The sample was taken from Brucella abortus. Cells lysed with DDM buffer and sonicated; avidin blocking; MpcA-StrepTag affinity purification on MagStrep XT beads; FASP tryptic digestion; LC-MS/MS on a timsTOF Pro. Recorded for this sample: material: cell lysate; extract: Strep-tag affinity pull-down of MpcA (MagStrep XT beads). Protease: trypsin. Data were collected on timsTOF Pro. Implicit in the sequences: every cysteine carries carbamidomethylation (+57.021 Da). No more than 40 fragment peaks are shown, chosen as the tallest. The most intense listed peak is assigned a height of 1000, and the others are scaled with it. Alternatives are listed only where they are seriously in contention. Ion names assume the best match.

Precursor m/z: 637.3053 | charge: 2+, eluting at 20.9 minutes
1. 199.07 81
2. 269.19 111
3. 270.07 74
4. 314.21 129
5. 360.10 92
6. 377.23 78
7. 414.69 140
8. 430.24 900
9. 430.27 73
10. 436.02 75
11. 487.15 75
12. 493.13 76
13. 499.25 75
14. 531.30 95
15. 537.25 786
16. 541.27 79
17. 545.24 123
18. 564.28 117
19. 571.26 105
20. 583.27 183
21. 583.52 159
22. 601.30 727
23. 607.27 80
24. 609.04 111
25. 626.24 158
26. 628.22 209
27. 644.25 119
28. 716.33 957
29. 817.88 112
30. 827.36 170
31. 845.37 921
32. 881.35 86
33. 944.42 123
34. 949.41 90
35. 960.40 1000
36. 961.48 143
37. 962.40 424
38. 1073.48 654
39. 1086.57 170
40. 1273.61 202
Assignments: 430.24 y4; 601.30 y6; 716.33 y7; 845.37 y8; 960.40 y9; 1073.48 y10; 537.25 y10^2; 314.21 b3; 827.36 y8-H2O; 360.10 int. DEN(deam)
Candidate: SILDEN(deam)GNPGTR (99%)
Error: +1.1 ppm
Matched intensity: 63%
Bond coverage: 6 of 11
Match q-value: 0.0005
Order taken from the database: S1-I2, G7-N8, P9-R12